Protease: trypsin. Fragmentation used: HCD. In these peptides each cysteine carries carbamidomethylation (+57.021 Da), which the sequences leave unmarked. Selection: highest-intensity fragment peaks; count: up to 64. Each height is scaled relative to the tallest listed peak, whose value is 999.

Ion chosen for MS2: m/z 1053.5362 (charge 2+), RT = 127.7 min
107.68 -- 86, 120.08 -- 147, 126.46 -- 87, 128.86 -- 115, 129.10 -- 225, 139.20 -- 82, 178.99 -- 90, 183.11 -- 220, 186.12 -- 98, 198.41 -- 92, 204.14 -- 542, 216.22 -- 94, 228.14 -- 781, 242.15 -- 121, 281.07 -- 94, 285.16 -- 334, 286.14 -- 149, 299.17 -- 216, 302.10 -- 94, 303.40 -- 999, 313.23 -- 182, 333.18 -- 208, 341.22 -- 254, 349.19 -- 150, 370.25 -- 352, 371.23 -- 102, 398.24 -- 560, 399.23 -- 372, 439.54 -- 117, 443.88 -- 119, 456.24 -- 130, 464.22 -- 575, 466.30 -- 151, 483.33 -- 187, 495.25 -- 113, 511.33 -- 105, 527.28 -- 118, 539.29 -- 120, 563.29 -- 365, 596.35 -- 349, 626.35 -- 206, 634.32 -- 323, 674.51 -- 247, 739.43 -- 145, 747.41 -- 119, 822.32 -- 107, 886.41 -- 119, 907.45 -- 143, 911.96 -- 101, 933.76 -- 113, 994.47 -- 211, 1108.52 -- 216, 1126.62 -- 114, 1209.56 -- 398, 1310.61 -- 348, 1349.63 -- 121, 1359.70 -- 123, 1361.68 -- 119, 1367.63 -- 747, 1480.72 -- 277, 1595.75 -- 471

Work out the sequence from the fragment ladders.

Precursor: m/z 1053.5362; charge: 2+; neutral mass: 2105.058 Da.

In the y series, reading runs from the C-terminus and begins at water plus a proton (19.018):
y2 204.14: +185.12 = perhaps G + K (order unknown)
y3 333.18: +129.04 = E
y4 464.22: +131.04 = M
y5 563.29: +99.07 = V
y6 634.32: +71.03 = A
y7 747.41: +113.09 = L/I
y8 907.45: +160.04 = C(+57.02)
y9 994.47: +87.02 = S
y10 1108.52: +114.05 = N
y11 1209.56: +101.04 = T
y12 1310.61: +101.05 = T
y13 1367.63: +57.02 = G
y14 1480.72: +113.09 = L/I
y15 1595.75: +115.03 = D
Spacing between the final y ion and MH+: 510.32 = a stretch of undetermined residues

b ladder from the N-terminus, baseline proton = 1.007:
b? 228.14: +227.13 = perhaps A + R, or L/I + N, or Q + V (order unknown)
b? 341.22: +113.08 = L/I
b? 398.24: +57.02 = G
b? 511.33: +113.09 = L/I
b? 626.35: +115.02 = D
b? 739.43: +113.08 = L/I

So far the sequence reads {227.13}LGLDLGTTNSCLAVME{185.12}, with masses in place of the unread parts. L is written for L/I.

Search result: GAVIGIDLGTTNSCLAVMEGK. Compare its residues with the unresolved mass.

The gap of 227.13 is GAV, calculated 227.127.
The gap of 185.12 is GK, calculated 185.116.
Calculated mass 2105.050 Da; observed 2105.058 Da.

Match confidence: 0.99
Interpreted peaks: {"129.10": "y1-H2O", "186.12": "y2-H2O", "204.14": "y2", "228.14": "b3", "286.14": "internal GID", "313.23": "a4", "333.18": "y3", "341.22": "b4", "370.25": "a5", "398.24": "b5", "399.23": "internal IGID", "464.22": "y4", "483.33": "a6", "511.33": "b6", "563.29": "y5", "626.35": "b7", "634.32": "y6", "739.43": "b8", "747.41": "y7", "907.45": "y8", "994.47": "y9", "1108.52": "y10", "1209.56": "y11", "1310.61": "y12", "1349.63": "y13-H2O", "1367.63": "y13", "1480.72": "y14", "1595.75": "y15"}